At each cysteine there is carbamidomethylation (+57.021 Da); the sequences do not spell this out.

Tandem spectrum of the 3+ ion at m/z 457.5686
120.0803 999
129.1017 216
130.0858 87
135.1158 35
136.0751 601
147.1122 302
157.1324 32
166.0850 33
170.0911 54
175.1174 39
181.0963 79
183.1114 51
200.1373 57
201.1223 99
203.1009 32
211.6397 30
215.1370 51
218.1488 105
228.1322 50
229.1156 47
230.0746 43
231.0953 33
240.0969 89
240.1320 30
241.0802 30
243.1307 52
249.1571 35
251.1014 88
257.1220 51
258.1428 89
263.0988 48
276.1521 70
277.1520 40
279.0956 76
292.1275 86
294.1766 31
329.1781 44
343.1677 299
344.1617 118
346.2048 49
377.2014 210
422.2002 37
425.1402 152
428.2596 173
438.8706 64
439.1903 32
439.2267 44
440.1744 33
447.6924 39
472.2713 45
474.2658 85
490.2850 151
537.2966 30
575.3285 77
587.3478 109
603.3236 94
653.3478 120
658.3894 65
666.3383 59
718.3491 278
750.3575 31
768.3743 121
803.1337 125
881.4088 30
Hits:
#1 RGELFDYLTEK (99%)
Molecular formula: C62H95N15O20
Calculated mass: 1369.6878 Da
Precursor mass error: -2.8 ppm
Cleavages seen: 7 of 10
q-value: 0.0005
Neutral mass: 1369.684 Da
Fragment annotation: {"147.1122": "y1", "276.1521": "y2", "377.2014": "y3", "490.2850": "y4", "653.3478": "y5", "768.3743": "y6", "343.1677": "b3", "603.3236": "b5", "718.3491": "b6", "881.4088": "b7", "129.1017": "y1-H2O", "130.0858": "y1-NH3", "258.1428": "y2-H2O", "472.2713": "y4-H2O", "750.3575": "y6-H2O", "439.2267": "b4-NH3", "575.3285": "a5", "203.1009": "internal-TE-CO", "215.1370": "internal-LT", "231.0953": "internal-TE", "243.1307": "internal-EL", "249.1571": "internal-YL-CO", "251.1014": "internal-DY-CO", "277.1520": "internal-YL", "279.0956": "internal-DY", "120.0803": "imm(F)", "136.0751": "imm(Y)"}

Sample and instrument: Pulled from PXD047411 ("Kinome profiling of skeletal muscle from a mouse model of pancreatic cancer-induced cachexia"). The origin of the sample is Mus musculus. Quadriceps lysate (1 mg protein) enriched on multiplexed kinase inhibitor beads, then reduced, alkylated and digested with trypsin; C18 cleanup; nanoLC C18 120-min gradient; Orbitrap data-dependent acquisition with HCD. Sample details: strain: C57BL/6J; material: quadriceps muscle; extract: multiplexed kinase inhibitor bead enrichment. The peptides result from digestion with trypsin. These are HCD spectra acquired on Q Exactive HF.